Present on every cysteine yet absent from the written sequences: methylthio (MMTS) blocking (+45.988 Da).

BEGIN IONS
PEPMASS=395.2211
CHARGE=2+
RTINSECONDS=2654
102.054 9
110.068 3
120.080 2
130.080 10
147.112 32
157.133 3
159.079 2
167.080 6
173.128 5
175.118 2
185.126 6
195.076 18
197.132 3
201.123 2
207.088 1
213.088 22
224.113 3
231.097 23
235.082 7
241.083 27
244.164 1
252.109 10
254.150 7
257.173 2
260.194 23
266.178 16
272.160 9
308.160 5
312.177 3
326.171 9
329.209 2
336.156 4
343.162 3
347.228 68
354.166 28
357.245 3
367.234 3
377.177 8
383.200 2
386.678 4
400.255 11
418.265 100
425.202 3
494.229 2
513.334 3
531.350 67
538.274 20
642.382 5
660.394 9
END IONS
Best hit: EELASLK, probability 80% / EELASIK, probability 20%
Fragment assignments (first sequence): [(147.112, "y1"), (260.194, "y2"), (347.228, "y3"), (418.265, "y4"), (531.350, "y5"), (266.178, "y5^2"), (660.394, "y6"), (400.255, "y4-H2O"), (201.123, "y4-NH3^2"), (513.334, "y5-H2O"), (257.173, "y5-H2O^2"), (642.382, "y6-H2O"), (241.083, "b2-H2O"), (354.166, "b3-H2O"), (425.202, "b4-H2O"), (102.054, "a1"), (231.097, "a2"), (254.150, "internal LAS-H2O"), (272.160, "internal LAS")]

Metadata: The biological material was derived from Heligmosomoides polygyrus bakeri. Conditions of this sample: material: excretory-secretory products; time: L4 stage (6 days post infection). Digest: trypsin. The mass spectrometer used for acquisition was LTQ Orbitrap Elite.